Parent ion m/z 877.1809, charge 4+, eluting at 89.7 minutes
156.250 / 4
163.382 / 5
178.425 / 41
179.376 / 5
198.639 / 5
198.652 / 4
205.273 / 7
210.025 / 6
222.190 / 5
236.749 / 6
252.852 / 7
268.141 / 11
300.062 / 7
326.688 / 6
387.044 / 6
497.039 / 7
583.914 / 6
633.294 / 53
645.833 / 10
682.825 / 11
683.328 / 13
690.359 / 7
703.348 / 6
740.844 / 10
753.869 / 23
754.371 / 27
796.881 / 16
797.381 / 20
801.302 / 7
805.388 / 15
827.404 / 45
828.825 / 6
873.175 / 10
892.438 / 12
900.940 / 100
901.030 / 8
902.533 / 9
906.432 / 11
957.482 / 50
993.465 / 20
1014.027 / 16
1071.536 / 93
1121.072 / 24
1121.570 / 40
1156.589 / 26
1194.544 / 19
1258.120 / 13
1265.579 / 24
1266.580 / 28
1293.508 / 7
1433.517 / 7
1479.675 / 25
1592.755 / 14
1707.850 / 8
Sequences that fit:
* (pyro)-QRPPDLDTSSNAVDLLFFTDESGDSRGWKLR	very strong
Monoisotopic mass: 3504.6910 Da
Mass error: +1.0 ppm
Explained intensity: 78%
Cleavages seen: 16 of 30
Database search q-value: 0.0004
Protein: Complement C1r subcomponent (C1R, P00736)
Species: Homo sapiens
Observed mass: 3504.694 Da
Order not shown by the fragments: Q1-R2, P3-L6, S10-N11, E21-D24, S25-R31
Labelled peaks:
900.940: y15++
1071.536: y18++
633.294: b12++
957.482: y16++
827.404: y14++
1121.570: y19++ isotope
1266.580: b12 isotope
754.371: y13++ isotope
1156.589: y20++
1479.675: b14
1121.072: y19++
1265.579: b12
753.869: y13++
797.381: b15++ isotope
993.465: b9
1194.544: b11
1014.027: y17++
796.881: b15++
805.388: b7
1592.755: b15
683.328: b13++ isotope
906.432: b8
268.141: b2
682.825: b13++
645.833: y11++
902.533: y7
690.359: b6
703.348: y12++

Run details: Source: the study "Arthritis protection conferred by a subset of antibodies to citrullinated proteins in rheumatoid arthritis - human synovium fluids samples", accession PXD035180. Source organism: Homo sapiens. Sample details: material: synovial fluid, immunoprecipitated; clinical group: rheumatoid arthritis. Cleavage enzyme: trypsin. MS2 spectra: HCD, acquired on Orbitrap Fusion Lumos.